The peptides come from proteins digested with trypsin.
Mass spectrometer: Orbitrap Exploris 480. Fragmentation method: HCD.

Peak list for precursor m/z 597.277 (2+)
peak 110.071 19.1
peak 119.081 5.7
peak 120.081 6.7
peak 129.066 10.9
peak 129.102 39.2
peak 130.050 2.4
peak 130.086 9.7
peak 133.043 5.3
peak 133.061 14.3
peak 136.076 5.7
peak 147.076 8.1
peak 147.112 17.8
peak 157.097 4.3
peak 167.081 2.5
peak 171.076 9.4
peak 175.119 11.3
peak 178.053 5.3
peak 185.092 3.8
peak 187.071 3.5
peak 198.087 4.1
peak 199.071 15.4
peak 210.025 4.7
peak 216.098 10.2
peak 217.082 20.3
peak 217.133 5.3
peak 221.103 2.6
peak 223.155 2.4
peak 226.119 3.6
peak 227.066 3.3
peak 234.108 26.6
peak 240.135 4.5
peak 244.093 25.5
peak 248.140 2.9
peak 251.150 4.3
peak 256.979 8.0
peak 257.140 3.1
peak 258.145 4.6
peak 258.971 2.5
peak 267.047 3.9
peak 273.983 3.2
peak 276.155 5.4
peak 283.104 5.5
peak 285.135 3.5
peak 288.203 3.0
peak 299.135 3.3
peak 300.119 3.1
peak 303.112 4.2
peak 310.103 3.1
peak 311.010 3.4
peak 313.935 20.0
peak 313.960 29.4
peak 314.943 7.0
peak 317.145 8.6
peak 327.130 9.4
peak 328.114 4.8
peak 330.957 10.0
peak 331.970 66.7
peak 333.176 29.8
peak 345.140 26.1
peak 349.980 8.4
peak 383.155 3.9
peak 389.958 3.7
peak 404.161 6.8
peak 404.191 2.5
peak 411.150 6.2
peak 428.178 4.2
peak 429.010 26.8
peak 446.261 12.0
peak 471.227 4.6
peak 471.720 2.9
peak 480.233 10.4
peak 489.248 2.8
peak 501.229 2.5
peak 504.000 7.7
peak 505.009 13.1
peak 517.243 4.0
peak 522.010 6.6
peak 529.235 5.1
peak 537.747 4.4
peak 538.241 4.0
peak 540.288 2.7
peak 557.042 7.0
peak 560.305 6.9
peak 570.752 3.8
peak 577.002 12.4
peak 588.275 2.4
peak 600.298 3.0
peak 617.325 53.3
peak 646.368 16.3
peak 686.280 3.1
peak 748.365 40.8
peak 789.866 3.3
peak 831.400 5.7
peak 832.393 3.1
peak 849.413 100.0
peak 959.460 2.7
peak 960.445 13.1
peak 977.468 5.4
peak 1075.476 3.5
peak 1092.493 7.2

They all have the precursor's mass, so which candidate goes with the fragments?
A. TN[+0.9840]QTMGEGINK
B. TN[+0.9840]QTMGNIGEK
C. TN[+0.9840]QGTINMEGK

B. b and y ions matched: 10 for A, 12 for B and 8 for C.

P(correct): 0.99
Peak labels:
* 147.11 = y1
* 276.16 = y2
* 333.18 = y3
* 446.26 = y4
* 560.31 = y5
* 617.33 = y6
* 748.37 = y7
* 849.41 = y8
* 977.47 = y9
* 1092.49 = y10
* 217.08 = b2
* 345.14 = b3
* 129.10 = y1-H2O
* 130.09 = y1-NH3
* 258.15 = y2-H2O
* 600.30 = y6-NH3
* 831.40 = y8-H2O
* 832.39 = y8-NH3
* 959.46 = y9-H2O
* 960.45 = y9-NH3
* 480.23 = y9-H2O++
* 1075.48 = y10-NH3
* 537.75 = y10-H2O++
* 538.24 = y10-NH3++
* 199.07 = b2-H2O
* 327.13 = b3-H2O
* 328.11 = b3-NH3
* 428.18 = b4-H2O
* 317.15 = a3
* 588.28 = parent-H2O++
* 187.07 = int. GE
* 216.10 = int. N[+0.9840]Q-CO
* 244.09 = int. N[+0.9840]Q
* 303.11 = int. MGN
* 404.16 = int. TMGN